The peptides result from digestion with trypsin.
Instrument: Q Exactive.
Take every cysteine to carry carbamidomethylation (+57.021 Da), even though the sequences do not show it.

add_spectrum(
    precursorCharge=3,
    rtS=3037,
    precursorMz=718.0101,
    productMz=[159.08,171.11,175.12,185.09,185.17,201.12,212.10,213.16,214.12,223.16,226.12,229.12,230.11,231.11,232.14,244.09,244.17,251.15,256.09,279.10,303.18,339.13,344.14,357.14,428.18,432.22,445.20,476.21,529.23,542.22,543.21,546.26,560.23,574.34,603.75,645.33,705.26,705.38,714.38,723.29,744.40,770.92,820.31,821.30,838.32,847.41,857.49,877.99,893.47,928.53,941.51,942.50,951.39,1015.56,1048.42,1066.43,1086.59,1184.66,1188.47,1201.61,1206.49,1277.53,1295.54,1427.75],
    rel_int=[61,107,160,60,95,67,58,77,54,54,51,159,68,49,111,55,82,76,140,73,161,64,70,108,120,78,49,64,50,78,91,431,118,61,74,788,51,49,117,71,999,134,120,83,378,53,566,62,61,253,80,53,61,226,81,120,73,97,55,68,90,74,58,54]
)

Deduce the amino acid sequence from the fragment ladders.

Precursor: m/z 718.0101; charge: 3+; neutral mass: 2151.008 Da.

With water plus a proton (19.018) as the starting point, the y ladder from the C-terminus reads:
y1 175.12: +156.10 = R
y2 232.14: +57.02 = G
y3 303.18: +71.04 = A
y4 432.22: +129.04 = E
y5 546.26: +114.04 = N
y6 645.33: +99.07 = V
y7 744.40: +99.07 = V
y8 857.49: +113.09 = L/I
y9 928.53: +71.04 = A
y10 1015.56: +87.03 = S
y11 1086.59: +71.03 = A
y12 1201.61: +115.02 = D
Remainder from the last y ion to MH+: 950.41 = an unassigned stretch

From the N-terminus, the b series, with one proton (1.007) as its origin:
b2 230.11: +229.10 = possibly Q + T
b(n) 445.20: +215.09 = possibly N + T, or Q + S
b(n) 560.23: +115.03 = D
b(n) 723.29: +163.06 = Y
b(n) 838.32: +115.03 = D
b(n) 951.39: +113.07 = L/I
b(n) 1066.43: +115.04 = D
b(n) 1295.54: +229.11 = possibly Q + T

That gives [229.10][215.09]DYDLDASALVVNEAGR; these steps do not settle the rest. L stands for leucine or isoleucine, which have the same mass.

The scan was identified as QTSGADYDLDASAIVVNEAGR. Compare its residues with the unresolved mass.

The gap of 229.10 is QT, calculated 229.106.
The gap of 215.09 is SGA, calculated 215.091.
The whole peptide comes to 2151.008 Da, against 2151.008 measured.

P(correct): 0.99
Annotated peaks:
- 175.12: y1
- 232.14: y2
- 303.18: y3
- 432.22: y4
- 546.26: y5
- 645.33: y6
- 744.40: y7
- 857.49: y8
- 928.53: y9
- 1015.56: y10
- 1086.59: y11
- 1201.61: y12
- 230.11: b2
- 445.20: b5
- 560.23: b6
- 723.29: b7
- 838.32: b8
- 951.39: b9
- 1066.43: b10
- 1295.54: b13
- 529.23: y5-NH3
- 212.10: b2-H2O
- 357.14: b4-NH3
- 428.18: b5-NH3
- 542.22: b6-H2O
- 543.21: b6-NH3
- 820.31: b8-H2O
- 821.30: b8-NH3
- 1048.42: b10-H2O
- 1206.49: b12-H2O
- 1277.53: b13-H2O
- 159.08: internal AS
- 185.17: internal IV-CO
- 201.12: internal DL-CO
- 213.16: internal IV
- 214.12: internal VN
- 229.12: internal DL
- 244.09: internal NE
- 279.10: internal DY
- 344.14: internal DLD